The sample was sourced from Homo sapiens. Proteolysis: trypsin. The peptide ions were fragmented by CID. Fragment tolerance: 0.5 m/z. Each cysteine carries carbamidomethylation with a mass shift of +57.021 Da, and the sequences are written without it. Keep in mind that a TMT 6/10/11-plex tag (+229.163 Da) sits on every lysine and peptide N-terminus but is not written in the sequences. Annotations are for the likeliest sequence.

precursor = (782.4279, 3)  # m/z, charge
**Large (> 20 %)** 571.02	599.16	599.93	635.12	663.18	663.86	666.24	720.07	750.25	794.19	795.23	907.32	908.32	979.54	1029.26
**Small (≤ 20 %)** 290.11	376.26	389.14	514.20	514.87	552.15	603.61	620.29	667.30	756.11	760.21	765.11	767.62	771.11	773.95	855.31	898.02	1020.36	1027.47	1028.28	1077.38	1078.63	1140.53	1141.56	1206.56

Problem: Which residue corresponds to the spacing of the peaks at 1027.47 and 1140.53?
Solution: Observed difference: 113.06. Matching residue: leucine or isoleucine (L/I). Residue mass: 113.08.

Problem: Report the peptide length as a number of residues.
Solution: Peptide length = 20 residues.

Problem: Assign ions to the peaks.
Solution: 290.11 (y2 +DR) | 389.14 (y3 +V) | 552.15 (y4 +Y) | 666.24 (y5 +N) | 794.19 (y6 +Q) | 907.32 (y7 +L) | 1020.36 (y8 +L) | 1077.38 (y9 +G) | 603.61 (y11^2 +GA) | 1027.47 (b8) | 514.20 (b8^2) | 1140.53 (b9 +L) | 599.16 (b10^2 +G) | 635.12 (b11^2 +A) | 663.86 (b12^2 +G) | 720.07 (b13^2 +L) | 667.30 (y5+i) | 795.23 (y6+i) | 908.32 (y7+i) | 1141.56 (b9+i)

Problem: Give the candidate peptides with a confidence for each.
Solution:
- VLNVEGDALGAGLLQNYVDR (confidence 0.99)